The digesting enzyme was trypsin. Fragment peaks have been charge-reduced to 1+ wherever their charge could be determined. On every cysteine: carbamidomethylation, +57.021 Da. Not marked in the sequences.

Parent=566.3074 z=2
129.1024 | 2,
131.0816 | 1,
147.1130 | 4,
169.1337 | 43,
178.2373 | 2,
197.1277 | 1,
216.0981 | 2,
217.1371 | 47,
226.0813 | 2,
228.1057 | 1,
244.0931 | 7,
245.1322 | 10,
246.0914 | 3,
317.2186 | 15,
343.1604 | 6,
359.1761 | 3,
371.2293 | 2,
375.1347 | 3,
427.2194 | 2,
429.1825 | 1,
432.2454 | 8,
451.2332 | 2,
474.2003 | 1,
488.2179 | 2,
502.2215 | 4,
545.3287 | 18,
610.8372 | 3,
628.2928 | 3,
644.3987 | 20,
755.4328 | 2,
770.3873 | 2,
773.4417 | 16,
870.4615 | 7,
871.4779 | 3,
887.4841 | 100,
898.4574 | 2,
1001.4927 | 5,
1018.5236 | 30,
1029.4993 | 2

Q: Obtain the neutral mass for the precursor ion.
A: 1130.600 Da [(m/z − 1.00728) × 2].

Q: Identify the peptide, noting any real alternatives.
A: {"LMNEVLN[Deamidated]GIK": "very strong"}

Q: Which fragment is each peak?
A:
  129.1024 y1-H2O
  147.1130 y1
  216.0981 int NE-CO
  217.1371 a2
  226.0813 int NE-H2O
  244.0931 int NE
  245.1322 b2
  246.0914 int MN
  317.2186 y3
  343.1604 int NEV
  359.1761 b3
  375.1347 int MNE
  432.2454 y4
  474.2003 int MNEV
  488.2179 b4
  545.3287 y5
  644.3987 y6
  755.4328 y7-H2O
  773.4417 y7
  870.4615 y8-NH3
  887.4841 y8
  1001.4927 y9-NH3
  1018.5236 y9

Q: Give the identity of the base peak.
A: mz=887.4841; ion=y8; description=the last 8 residues (NEVLNGIK), charge 1+